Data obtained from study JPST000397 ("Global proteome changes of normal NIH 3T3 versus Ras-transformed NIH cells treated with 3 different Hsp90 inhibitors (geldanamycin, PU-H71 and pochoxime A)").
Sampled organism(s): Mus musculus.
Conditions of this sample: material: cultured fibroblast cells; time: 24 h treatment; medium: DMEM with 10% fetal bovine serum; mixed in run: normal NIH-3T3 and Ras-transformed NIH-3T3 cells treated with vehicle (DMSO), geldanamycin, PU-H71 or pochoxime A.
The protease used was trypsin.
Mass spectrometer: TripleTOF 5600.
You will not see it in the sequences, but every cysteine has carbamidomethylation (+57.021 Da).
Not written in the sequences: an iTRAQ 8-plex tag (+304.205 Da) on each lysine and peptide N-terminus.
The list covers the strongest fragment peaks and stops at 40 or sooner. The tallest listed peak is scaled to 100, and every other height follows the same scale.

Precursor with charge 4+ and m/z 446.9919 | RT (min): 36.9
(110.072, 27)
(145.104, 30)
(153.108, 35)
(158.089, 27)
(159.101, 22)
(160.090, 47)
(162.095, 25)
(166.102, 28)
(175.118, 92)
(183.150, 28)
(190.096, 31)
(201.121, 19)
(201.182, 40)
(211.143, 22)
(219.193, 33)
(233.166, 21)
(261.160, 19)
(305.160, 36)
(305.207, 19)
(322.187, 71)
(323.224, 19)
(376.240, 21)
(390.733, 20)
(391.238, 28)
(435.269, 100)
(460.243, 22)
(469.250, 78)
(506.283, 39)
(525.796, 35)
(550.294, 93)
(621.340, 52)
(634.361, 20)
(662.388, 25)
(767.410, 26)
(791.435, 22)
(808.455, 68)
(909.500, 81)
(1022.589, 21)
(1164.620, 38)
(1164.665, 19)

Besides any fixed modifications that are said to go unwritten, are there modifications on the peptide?
No, there is none to report.

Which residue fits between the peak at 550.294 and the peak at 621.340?
The interval measures 71.046 and matches alanine (A), residue mass 71.037.

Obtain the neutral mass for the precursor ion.
By the relation M = (m/z − 1.00728) × 4, M is 1783.938 Da.

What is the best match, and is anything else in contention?
ARFEELNADLFR
Confidence: 99%

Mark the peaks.
y1 at 175.118; y2 at 322.187; y3 at 435.269; y4 at 550.294; y5 at 621.340; b4 at 808.455; b5++ at 469.250; b6++ at 525.796; b7 at 1164.620; y1-NH3 at 158.089; y2-NH3 at 305.160; b3-NH3 at 662.388; b4-NH3 at 791.435; b5-H2O++ at 460.243; int. LF at 261.160